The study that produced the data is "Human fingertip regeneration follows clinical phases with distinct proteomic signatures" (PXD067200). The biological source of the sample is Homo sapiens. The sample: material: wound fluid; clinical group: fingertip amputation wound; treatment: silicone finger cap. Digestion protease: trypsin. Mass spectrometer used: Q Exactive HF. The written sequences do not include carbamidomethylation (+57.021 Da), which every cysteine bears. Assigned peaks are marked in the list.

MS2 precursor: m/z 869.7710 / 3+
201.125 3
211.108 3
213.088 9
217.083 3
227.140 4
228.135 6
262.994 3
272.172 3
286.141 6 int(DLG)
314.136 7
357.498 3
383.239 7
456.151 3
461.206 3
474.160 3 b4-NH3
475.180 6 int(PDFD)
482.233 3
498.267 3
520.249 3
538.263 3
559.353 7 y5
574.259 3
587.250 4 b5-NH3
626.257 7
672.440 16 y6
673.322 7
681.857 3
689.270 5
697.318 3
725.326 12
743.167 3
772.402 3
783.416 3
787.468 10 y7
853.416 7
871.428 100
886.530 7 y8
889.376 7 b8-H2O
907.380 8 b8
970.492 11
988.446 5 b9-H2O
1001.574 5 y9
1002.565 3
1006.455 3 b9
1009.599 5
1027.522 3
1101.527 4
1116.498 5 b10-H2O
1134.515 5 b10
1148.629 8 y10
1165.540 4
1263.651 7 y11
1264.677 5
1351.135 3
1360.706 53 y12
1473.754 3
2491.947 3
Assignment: (+43.01)-QSMTLSSEVQIPDFDVDLGTILR, probability 0.80
Neutral mass: 2606.291 Da